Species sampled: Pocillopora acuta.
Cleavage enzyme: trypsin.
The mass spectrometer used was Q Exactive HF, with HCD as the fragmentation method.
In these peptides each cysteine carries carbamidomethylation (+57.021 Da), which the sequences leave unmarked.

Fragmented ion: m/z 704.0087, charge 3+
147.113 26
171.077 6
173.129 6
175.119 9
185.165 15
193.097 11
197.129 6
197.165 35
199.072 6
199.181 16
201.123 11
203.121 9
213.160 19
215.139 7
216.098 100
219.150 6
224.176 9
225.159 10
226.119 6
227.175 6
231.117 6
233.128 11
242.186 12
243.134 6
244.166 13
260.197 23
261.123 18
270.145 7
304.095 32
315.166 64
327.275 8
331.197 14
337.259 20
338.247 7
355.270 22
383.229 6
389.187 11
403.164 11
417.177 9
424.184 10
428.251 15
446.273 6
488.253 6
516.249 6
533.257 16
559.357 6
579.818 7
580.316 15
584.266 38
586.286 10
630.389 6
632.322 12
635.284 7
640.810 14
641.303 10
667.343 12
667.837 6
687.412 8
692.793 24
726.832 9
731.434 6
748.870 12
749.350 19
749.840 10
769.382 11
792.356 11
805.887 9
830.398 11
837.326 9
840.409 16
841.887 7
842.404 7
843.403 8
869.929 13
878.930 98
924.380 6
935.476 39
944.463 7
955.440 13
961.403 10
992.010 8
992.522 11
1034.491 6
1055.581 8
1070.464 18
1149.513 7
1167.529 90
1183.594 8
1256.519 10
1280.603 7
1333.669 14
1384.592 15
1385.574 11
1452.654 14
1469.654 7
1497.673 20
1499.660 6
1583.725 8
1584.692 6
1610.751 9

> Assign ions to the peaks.
147.113 [y1] | 199.072 [b2-NH3] | 216.098 [b2] | 244.166 [y2] | 304.095 [int MGD] | 315.166 [b3] | 331.197 [y3] | 403.164 [int VMGD] | 417.177 [int MGDL] | 428.251 [b4] | 533.257 [y5] | 584.266 [y11²⁺] | 632.322 [y6] | 640.810 [y12²⁺] | 726.832 [y14²⁺] | 769.382 [y7] | 792.356 [y15²⁺] | 830.398 [b8] | 840.409 [y8] | 841.887 [y16²⁺] | 955.440 [y9] | 1070.464 [y10] | 1149.513 [y11-H2O] | 1167.529 [y11] | 1280.603 [y12] | 1452.654 [y14]

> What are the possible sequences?
TNVIVMGDLPDDAHVSDSPK
Match confidence: almost certain
Competing matches: none close

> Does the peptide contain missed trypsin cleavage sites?
No, none.